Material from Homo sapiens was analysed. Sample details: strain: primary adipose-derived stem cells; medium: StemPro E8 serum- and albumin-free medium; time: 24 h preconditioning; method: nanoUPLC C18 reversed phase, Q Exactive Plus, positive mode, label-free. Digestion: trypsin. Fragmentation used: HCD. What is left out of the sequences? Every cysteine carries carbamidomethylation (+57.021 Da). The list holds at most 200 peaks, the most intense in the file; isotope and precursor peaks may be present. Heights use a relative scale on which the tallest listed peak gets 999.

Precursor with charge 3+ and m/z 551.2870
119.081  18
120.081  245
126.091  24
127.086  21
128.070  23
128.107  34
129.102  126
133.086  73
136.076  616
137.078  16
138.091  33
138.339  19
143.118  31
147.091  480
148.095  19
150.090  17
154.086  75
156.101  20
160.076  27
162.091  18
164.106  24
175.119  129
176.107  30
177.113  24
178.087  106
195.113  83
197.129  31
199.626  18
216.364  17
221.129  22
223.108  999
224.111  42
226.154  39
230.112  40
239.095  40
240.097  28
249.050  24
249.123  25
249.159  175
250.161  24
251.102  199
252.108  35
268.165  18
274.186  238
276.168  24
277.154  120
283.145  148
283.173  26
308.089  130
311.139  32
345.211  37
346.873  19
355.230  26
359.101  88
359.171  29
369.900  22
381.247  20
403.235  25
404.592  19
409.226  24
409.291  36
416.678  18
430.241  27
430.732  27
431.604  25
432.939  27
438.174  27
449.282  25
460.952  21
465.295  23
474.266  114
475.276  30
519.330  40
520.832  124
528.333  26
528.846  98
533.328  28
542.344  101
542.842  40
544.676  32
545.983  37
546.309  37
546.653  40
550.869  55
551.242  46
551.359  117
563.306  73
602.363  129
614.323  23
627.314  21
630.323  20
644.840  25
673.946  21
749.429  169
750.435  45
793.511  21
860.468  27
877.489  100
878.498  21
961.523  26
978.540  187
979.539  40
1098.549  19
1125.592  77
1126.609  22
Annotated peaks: y1 175.119; y2 274.186; y3 403.235; y4 474.266; y5 602.363; y6 749.429; y7 877.489; y8 978.540; y9 1125.592; y9++ 563.306; y10++ 644.840; b2 251.102; y7-NH3 860.468; y7-H2O++ 430.241; y7-NH3++ 430.732; y8-NH3 961.523; a2 223.108; internal FT-CO 221.129; internal TQ 230.112; internal FT 249.123; internal YL-CO 249.159; internal FK 276.168; internal YL 277.154; internal YF-CO 283.145; internal YF 311.139; immonium F 120.081; immonium Y 136.076; immonium Y isotope 137.078; a2 isotope 224.111; internal YL-CO isotope 250.161; b2 isotope 252.108; y6 isotope 750.435; y7 isotope 878.498; y8 isotope 979.539
Proposed peptide: SYLYFTQFKAEVR (secure, 99%)
Modifications: none
Theoretical neutral mass: 1650.8406 Da
Mass error: -0.9 ppm
Source protein: Myeloid-derived growth factor (MYDGF, Q969H8)
Residues: 101-113
Taxon: Homo sapiens
Measured neutral mass: 1650.839 Da